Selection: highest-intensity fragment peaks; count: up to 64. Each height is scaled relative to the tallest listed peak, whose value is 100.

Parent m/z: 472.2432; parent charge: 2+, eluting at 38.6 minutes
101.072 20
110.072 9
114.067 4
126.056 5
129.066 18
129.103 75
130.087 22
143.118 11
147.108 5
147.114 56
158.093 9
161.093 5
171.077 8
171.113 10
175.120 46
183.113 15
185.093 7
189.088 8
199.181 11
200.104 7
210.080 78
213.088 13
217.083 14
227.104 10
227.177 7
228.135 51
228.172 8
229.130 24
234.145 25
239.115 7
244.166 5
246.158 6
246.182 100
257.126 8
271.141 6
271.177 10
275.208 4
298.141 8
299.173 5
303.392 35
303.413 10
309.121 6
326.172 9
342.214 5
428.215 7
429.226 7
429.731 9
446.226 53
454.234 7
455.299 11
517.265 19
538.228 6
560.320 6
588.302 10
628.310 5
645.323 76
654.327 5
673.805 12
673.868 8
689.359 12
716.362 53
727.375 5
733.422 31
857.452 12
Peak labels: 101.072 is a2, 129.066 is b2, 129.103 is y1-18, 130.087 is y1-17, 147.114 is y1, 200.104 is int(AGA), 228.135 is b3, 234.145 is y2, 271.141 is int(AGAA), 271.177 is a4, 299.173 is b4, 428.215 is y4-18, 446.226 is y4, 517.265 is y5, 588.302 is y6, 645.323 is y7, 716.362 is y8
Possible identities:
* GAVAGAAPDSK (probable, 90%)
Modified residues: none
Chemical formula: C39H66N12O15
Monoisotopic mass: 942.4771 Da
Explained intensity: 44%
Bond coverage: 8 of 10
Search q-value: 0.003
Organism: Drosophila melanogaster
Peptide ends: one end was not made by the enzyme

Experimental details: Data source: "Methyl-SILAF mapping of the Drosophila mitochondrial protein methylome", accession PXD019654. The sample analysed here came from Drosophila melanogaster. The protein sample was treated with trypsin for digestion. Fragmented by HCD.